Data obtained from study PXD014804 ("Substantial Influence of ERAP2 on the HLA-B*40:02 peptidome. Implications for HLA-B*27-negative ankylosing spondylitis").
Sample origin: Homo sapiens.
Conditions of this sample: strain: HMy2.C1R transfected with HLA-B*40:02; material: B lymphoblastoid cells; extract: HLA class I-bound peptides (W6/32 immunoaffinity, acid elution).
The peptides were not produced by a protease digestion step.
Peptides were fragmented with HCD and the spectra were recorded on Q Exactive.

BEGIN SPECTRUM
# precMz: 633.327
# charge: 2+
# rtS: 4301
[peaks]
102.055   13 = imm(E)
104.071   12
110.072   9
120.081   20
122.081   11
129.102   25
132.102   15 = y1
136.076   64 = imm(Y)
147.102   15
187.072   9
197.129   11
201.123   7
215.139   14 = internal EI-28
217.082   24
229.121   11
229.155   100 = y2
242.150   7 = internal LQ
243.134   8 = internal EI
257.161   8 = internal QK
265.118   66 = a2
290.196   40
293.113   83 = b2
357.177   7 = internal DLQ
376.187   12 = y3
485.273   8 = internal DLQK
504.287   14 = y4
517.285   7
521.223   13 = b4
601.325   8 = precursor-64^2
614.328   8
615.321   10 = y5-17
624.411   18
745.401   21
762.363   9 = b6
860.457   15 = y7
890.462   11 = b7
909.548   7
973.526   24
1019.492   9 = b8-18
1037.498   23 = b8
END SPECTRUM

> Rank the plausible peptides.
  YEIDLQKM(+15.99)PL, probability 0.99